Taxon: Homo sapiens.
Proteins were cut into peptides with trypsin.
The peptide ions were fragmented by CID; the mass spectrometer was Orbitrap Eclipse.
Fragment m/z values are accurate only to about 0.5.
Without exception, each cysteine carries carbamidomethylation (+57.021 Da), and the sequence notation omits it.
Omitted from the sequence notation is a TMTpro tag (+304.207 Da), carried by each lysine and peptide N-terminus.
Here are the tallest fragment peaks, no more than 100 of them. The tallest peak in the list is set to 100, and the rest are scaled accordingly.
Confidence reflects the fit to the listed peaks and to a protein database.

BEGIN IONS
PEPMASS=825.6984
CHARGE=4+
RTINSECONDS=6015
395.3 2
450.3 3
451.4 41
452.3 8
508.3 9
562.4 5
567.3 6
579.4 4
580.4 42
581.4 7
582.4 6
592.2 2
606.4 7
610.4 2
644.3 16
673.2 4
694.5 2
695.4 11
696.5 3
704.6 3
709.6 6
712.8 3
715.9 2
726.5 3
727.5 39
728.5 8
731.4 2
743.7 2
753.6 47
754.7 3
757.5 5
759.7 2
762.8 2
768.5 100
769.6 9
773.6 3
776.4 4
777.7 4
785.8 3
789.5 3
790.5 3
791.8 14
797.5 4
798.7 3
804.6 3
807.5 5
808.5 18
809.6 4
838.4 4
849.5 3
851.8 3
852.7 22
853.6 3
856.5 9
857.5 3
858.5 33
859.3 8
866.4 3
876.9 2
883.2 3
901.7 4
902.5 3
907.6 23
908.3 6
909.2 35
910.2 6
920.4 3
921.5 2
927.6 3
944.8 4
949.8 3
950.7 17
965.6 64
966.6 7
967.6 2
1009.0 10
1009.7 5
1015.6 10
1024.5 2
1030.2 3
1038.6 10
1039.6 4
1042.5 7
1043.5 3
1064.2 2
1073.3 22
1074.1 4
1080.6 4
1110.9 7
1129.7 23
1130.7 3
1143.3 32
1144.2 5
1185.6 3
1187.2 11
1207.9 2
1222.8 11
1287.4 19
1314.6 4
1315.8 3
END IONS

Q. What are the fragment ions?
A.
mz,ion
451.4,y1 +K
580.4,y2 +E
727.5,y3 +F
856.5,y4 +E
927.6,y5 +A
1042.5,y6 +D
768.5,b7++
852.7,b9++ +PA
909.2,b10++ +L
965.6,b11++ +L
1009.0,b12++ +S
1073.3,b13++ +Q
1129.7,b14++ +I
1187.2,b15++ +D
1222.8,b16++ +A
1287.4,b17++ +E
452.3,y1 isotope
581.4,y2 isotope
728.5,y3 isotope
857.5,y4 isotope
1043.5,y6 isotope

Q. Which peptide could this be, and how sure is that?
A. MFFEDEKPALLSQIDAEFEK
P(correct): 0.99

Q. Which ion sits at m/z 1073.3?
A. The peak at m/z 1073.3 comes from b13++, that is, the first 13 residues (MFFEDEKPALLSQ), charge 2+.

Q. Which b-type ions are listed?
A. b7, b9, b10, b11, b12, b13, b14, b15, b16 and b17.